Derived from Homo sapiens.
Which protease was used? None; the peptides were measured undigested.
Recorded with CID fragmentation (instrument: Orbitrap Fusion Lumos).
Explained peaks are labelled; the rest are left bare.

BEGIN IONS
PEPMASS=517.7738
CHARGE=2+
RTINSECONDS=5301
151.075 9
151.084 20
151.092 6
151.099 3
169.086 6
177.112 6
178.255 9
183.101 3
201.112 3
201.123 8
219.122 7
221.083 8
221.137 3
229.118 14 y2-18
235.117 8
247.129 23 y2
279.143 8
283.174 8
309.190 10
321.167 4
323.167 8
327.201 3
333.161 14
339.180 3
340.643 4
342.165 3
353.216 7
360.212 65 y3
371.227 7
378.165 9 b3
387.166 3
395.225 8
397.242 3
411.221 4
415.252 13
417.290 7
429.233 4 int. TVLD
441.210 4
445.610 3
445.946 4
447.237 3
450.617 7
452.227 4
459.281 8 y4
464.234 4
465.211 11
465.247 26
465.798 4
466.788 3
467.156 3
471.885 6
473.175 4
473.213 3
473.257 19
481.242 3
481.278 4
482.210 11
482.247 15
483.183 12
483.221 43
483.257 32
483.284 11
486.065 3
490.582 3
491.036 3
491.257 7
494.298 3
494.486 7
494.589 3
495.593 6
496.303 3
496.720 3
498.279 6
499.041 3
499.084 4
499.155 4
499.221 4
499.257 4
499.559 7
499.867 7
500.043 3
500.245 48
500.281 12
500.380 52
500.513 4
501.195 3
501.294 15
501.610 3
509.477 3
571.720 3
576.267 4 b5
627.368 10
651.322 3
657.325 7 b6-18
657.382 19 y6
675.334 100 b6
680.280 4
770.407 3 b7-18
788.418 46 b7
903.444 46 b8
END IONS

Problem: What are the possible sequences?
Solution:
1. TEFPTVLDI [99%]

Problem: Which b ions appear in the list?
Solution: b3, b5, b6, b7 and b8.

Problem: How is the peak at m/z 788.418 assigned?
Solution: m/z 788.418 is identified as b7, representing the first 7 residues (TEFPTVL), charge 1+.